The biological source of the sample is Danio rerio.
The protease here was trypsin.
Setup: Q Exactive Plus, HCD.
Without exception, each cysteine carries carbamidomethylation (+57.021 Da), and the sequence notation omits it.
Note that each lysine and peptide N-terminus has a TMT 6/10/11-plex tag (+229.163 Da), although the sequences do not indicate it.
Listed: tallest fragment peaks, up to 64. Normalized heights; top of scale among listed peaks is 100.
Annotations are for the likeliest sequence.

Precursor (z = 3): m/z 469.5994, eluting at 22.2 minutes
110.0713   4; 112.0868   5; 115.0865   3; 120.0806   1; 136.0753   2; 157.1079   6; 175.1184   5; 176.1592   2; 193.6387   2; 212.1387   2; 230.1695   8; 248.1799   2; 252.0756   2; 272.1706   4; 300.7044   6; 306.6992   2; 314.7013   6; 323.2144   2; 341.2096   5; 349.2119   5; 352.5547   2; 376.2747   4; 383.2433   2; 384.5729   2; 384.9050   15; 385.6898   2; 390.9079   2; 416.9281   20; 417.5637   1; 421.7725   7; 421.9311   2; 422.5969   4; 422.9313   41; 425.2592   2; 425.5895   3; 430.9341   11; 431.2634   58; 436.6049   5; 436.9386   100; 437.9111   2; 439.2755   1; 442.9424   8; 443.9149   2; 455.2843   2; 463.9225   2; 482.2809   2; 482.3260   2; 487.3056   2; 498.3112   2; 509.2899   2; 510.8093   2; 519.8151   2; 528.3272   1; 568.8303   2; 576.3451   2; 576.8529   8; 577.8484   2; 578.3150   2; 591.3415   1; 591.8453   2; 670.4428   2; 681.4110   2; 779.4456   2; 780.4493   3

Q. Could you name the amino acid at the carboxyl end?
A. Arginine [R].

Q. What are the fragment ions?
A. 175.1184 [y1 +R]; 272.1706 [y2 +P]; 306.6992 [y5^2 +LAR]; 193.6387 [b1^2 +R]; 314.7013 [b3^2 +LE]; 157.1079 [y1-H2O]; 482.2809 [y4-NH3]; 681.4110 [y6-H3PO4]; 341.2096 [y6-H3PO4^2]; 482.3260 [b2-NH3]; 349.2119 [b4-H3PO4^2]; 436.9386 [parent-H3PO4^3]; 463.9225 [parent-NH3^3]; 112.0868 [imm R-NH3]; 230.1695 [whole tag]

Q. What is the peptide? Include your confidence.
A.
* RLES[Phospho]LARPR - 99%

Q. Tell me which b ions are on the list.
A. b1 and b3.

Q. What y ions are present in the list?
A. y1, y2 and y5.

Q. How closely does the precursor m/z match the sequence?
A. The theoretical m/z is 469.5992, which gives an error of +0.4 ppm.

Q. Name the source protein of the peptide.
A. Vascular endothelial growth factor receptor kdr-like (kdrl, Q8AXB3), residues 1232 to 1240.